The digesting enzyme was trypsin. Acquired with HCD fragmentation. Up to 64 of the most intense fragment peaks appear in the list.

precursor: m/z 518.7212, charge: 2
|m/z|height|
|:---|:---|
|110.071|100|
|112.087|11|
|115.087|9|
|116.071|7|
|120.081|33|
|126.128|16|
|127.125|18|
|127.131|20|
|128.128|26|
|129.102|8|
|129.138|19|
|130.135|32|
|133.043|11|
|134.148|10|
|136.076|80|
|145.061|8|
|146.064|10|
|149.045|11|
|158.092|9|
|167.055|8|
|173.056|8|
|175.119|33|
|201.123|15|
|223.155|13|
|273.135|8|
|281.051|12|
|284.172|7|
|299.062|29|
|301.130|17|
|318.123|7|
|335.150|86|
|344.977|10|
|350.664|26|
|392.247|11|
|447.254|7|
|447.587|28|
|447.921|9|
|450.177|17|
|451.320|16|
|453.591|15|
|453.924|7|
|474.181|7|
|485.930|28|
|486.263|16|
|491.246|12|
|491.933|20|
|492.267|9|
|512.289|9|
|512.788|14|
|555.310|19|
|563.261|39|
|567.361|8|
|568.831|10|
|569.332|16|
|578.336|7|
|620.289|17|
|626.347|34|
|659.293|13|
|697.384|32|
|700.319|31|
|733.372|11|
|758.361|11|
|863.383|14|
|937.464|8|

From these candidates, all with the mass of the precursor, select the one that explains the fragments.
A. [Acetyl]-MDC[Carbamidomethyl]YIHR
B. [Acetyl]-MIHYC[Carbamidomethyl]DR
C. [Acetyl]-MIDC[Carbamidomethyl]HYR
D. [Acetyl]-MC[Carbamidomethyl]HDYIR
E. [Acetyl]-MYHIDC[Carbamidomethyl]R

Final answer: E, [Acetyl]-MYHIDC[Carbamidomethyl]R. Series b and y, matched ions: 2 for A, 3 for B, 2 for C, 2 for D and 8 for E.

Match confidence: very high, 99%
Peak assignments: Imm-H at 110.071; Imm-R-NH3 at 112.087; Imm-C(cam) at 133.043; Imm-Y at 136.076; a1 at 146.064; y1-NH3 at 158.092; y1 at 175.119; y2-NH3 at 318.123; y2 at 335.150; y5 2+ at 350.664; y3 at 450.177; b3 at 474.181; y4 at 563.261; y5 at 700.319; y6 at 863.383